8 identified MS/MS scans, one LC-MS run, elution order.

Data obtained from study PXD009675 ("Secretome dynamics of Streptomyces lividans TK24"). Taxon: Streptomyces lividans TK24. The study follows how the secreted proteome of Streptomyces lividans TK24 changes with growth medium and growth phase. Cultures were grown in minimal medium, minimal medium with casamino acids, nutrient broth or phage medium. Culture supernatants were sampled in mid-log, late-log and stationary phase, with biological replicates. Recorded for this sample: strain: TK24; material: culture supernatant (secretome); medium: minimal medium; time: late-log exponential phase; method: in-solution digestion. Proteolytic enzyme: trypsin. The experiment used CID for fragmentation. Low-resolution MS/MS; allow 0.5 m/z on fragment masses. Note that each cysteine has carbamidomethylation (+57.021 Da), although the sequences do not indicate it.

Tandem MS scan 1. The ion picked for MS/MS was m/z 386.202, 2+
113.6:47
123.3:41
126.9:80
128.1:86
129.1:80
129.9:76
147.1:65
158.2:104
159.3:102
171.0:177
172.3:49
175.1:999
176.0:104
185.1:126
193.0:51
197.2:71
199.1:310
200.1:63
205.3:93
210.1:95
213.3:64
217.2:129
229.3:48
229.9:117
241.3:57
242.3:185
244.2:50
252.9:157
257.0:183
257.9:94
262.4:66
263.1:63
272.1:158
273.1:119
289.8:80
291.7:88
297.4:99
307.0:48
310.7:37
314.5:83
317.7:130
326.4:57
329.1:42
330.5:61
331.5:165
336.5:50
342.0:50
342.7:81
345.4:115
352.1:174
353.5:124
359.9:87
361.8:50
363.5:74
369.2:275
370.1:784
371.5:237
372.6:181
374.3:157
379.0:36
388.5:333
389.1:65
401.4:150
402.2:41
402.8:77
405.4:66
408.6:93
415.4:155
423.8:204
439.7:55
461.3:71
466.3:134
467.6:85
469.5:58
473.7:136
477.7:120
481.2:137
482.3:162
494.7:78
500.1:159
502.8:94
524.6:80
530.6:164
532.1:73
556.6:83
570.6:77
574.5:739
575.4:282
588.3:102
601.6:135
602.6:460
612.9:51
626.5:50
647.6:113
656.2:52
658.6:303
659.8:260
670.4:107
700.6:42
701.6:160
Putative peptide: LGAEEPR (prob. 98%)
Cleavages seen: 6 of 6; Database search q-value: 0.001; Protein: Sporulation-control protein (SLIV_36670, A0ABN4E3G4); Organism: Streptomyces lividans
Fragment assignments: 171.0 (b2) | 175.1 (y1) | 242.3 (b3) | 272.1 (y2) | 401.4 (y3) | 482.3 (b5-18) | 658.6 (y6)

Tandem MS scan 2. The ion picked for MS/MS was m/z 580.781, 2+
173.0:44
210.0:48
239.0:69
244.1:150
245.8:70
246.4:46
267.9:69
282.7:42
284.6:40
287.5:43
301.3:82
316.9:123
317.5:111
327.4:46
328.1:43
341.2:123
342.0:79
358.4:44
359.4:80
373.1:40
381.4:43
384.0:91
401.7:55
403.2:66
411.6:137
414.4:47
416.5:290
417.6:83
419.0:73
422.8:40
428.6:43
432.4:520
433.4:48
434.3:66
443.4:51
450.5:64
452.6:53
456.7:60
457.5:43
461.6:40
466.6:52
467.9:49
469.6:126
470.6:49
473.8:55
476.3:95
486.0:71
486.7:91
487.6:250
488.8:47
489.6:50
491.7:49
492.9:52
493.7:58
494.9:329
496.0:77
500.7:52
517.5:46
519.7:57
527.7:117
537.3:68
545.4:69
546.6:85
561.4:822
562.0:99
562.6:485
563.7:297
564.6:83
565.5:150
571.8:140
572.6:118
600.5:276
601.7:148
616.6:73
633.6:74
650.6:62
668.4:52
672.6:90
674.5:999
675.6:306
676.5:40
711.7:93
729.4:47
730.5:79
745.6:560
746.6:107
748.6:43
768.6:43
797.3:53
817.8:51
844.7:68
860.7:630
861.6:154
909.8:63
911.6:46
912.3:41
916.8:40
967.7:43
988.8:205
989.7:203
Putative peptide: TAQDALEDAAR (prob. 99%)
Cleavages seen: 8 of 10; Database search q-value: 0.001; Protein: Secreted protein (SLIV_05455, A0ABN4DNC0); Organism: Streptomyces lividans
Fragment assignments: 246.4 (y2) | 301.3 (b3) | 317.5 (y3) | 414.4 (y4-18) | 416.5 (b4) | 417.6 (b4 M+1) | 432.4 (y4) | 433.4 (y4 M+1) | 469.6 (b5-18) | 470.6 (b5-18 M+1) | 487.6 (b5) | 494.9 (y9^2) | 561.4 (y5) | 600.5 (b6) | 674.5 (y6) | 675.6 (y6 M+1) | 711.7 (b7-18) | 745.6 (y7) | 746.6 (y7 M+1) | 844.7 (b8) | 860.7 (y8) | 861.6 (y8 M+1) | 988.8 (y9)

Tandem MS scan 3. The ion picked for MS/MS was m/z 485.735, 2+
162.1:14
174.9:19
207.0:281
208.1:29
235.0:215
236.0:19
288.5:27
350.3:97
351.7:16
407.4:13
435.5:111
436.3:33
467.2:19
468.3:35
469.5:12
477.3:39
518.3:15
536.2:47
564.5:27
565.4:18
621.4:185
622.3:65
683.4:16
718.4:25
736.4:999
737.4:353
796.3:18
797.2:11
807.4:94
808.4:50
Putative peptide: YADGEFIR (prob. 99%)
Cleavages seen: 6 of 7; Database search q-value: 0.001; Protein: Secreted protein (SLIV_36430, A0ABN4ELR6); Organism: Streptomyces lividans
Fragment assignments: 207.0 (a2) | 235.0 (b2) | 288.5 (y2) | 350.3 (b3) | 435.5 (y3) | 436.3 (y3 M+1) | 536.2 (b5) | 564.5 (y4) | 621.4 (y5) | 622.3 (y5 M+1) | 718.4 (y6-18) | 736.4 (y6) | 737.4 (y6 M+1) | 807.4 (y7) | 808.4 (y7 M+1)

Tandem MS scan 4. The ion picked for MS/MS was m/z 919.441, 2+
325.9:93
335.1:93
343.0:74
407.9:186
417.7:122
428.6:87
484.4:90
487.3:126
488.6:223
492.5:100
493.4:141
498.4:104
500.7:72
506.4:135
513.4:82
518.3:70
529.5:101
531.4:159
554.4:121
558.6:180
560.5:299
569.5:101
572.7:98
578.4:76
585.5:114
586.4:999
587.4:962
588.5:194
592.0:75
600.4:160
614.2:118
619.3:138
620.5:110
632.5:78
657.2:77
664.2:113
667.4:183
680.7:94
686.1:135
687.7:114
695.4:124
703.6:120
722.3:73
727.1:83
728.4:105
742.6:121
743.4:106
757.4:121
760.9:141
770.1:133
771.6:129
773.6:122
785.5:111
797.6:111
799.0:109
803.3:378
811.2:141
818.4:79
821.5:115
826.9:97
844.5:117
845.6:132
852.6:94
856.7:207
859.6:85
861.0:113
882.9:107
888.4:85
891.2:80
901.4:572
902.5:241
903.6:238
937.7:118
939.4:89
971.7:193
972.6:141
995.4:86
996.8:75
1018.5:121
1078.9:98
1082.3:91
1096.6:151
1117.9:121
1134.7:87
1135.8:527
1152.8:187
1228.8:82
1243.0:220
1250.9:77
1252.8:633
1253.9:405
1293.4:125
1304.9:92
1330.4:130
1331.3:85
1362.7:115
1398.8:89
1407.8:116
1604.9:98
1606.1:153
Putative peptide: AYPEDGAYAGTGVPVQSR (prob. 90%)
Cleavages seen: 5 of 17; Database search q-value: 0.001; Protein: N-acetylmuramoyl-L-alanine amidase (SLIV_27125, A0ABM5R7J6); Organism: Streptomyces lividans
Fragment assignments: 569.5 (y5-17) | 586.4 (y5) | 742.6 (y7) | 971.7 (y10) | 972.6 (y10 M+1) | 995.4 (b10) | 1096.6 (b11) | 1134.7 (y11) | 1252.8 (b13) | 1253.9 (b13 M+1)

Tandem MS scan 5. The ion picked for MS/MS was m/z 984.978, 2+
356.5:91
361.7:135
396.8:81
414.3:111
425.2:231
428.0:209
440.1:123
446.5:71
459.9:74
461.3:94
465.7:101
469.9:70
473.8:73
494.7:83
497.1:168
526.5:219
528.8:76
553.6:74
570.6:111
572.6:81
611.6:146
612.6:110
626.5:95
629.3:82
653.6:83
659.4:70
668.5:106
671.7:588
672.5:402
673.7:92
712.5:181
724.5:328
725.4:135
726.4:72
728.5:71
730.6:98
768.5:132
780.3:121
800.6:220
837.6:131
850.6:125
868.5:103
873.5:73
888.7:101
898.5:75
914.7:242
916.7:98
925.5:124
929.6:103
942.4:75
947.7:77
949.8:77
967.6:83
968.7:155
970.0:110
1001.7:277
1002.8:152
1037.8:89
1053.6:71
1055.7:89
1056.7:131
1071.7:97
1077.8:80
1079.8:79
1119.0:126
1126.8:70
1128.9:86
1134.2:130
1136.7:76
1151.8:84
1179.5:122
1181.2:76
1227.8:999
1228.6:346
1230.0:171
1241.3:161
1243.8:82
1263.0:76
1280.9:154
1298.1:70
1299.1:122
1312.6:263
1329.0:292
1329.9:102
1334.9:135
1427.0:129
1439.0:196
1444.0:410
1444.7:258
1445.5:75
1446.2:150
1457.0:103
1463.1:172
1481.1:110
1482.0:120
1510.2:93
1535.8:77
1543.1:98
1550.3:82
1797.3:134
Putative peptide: AVGAQVDTPESGGEPNVWR (prob. 99%)
Cleavages seen: 9 of 18; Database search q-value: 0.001; Protein: 3-phosphoshikimate 1-carboxyvinyltransferase (aroA, A0ABM5R035); Organism: Streptomyces lividans
Fragment assignments: 526.5 (b6) | 653.6 (y5-18) | 671.7 (y5) | 724.5 (b8-18) | 725.4 (b8-18 M+1) | 800.6 (y6) | 914.7 (y8) | 949.8 (y18^2) | 968.7 (b10) | 1001.7 (y9) | 1002.8 (y9 M+1) | 1037.8 (b11-18) | 1055.7 (b11) | 1151.8 (b13-18) | 1227.8 (y11) | 1228.6 (y11 M+1) | 1329.0 (y12) | 1329.9 (y12 M+1) | 1444.0 (y13) | 1543.1 (y14)

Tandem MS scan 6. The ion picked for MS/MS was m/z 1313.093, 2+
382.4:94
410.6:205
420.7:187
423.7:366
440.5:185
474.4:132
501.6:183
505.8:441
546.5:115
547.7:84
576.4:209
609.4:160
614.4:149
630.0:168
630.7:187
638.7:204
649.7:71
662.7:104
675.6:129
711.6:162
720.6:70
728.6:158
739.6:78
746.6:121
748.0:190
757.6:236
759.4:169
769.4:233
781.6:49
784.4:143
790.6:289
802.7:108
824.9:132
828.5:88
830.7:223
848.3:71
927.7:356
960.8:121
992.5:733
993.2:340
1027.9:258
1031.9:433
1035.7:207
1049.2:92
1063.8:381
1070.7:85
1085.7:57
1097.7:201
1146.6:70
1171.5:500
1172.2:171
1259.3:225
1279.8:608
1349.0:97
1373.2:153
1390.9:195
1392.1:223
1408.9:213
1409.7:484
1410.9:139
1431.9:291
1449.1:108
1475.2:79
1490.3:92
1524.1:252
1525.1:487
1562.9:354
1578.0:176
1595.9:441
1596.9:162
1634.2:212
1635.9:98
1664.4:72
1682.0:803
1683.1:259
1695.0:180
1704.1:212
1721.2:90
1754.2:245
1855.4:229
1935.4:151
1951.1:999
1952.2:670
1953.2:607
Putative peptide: AVLVYEPTASADETDASDENEEAAK (prob. 99%)
Cleavages seen: 13 of 24; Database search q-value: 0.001; Protein: Zinc protease (SLIV_09420, A0ABM5QYJ6); Organism: Streptomyces lividans
Fragment assignments: 546.5 (b5) | 675.6 (b6) | 790.6 (y7) | 927.7 (y18^2) | 992.5 (y9) | 1031.9 (b10) | 1063.8 (y10) | 1085.7 (b11-17) | 1171.5 (y22^2) | 1279.8 (y12) | 1408.9 (y13) | 1524.1 (y14) | 1562.9 (b15) | 1578.0 (y15-17) | 1634.2 (b16) | 1682.0 (y16) | 1683.1 (y16 M+1) | 1721.2 (b17) | 1951.1 (y19) | 1952.2 (y19 M+1)

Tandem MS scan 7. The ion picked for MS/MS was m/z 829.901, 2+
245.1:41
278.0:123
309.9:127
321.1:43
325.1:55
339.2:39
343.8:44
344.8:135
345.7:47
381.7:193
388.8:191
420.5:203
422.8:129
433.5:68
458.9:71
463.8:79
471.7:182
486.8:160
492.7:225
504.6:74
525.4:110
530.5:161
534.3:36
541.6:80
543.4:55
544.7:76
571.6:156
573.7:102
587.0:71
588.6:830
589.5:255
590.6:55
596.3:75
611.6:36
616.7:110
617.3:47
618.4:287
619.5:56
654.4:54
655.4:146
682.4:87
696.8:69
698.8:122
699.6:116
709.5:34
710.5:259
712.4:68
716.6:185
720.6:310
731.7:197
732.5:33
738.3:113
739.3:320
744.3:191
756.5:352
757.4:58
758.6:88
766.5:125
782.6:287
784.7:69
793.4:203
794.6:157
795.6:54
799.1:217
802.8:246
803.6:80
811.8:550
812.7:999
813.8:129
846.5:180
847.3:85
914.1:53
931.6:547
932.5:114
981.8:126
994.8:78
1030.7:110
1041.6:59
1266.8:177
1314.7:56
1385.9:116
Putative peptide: (pyro)-QGTEETVEAIDSAAVR (prob. 90%)
Cleavages seen: 7 of 15; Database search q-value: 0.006; Protein: Protease (SLIV_09415, A0ABN4DNM0); Organism: Streptomyces lividans
Fragment assignments: 618.4 (y6) | 619.5 (y6 M+1) | 710.5 (b7-18) | 731.7 (y7) | 732.5 (y7 M+1) | 784.7 (y8-18) | 802.8 (y8) | 803.6 (y8 M+1) | 931.6 (y9) | 932.5 (y9 M+1) | 1030.7 (y10) | 1041.6 (b10) | 1314.7 (b13) | 1385.9 (b14)

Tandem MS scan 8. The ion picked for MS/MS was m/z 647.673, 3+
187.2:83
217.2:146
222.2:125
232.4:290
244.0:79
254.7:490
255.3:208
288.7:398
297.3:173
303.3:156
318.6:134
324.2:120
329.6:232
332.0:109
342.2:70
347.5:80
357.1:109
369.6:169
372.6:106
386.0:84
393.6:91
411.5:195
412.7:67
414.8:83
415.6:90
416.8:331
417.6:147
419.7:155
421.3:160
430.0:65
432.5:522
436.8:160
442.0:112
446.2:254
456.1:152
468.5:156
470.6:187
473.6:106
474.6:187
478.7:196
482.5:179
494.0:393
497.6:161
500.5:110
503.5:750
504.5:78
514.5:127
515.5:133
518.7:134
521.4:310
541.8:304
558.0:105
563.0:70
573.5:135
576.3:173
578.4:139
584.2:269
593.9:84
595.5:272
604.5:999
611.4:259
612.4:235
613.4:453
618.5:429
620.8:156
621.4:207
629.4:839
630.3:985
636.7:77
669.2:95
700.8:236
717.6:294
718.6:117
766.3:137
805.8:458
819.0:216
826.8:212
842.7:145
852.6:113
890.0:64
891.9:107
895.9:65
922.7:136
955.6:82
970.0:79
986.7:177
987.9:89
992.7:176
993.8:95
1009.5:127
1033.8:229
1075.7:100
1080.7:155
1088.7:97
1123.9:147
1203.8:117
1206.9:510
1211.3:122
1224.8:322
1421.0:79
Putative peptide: GGGGTVALDNLPATLTAEGAR (prob. 99%)
Cleavages seen: 8 of 20; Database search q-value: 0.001; Protein: Htaa domain-containing protein (SLIV_26365, A0ABM5R6R1); Organism: Streptomyces lividans
Fragment assignments: 303.3 (y3) | 432.5 (y4) | 494.0 (y10^2) | 500.5 (b7) | 503.5 (y5) | 504.5 (y5 M+1) | 595.5 (b8-18) | 604.5 (y6) | 717.6 (y7) | 718.6 (y7 M+1) | 842.7 (b10) | 955.6 (b11) | 986.7 (y10) | 1224.8 (b14) | 1421.0 (b16-18)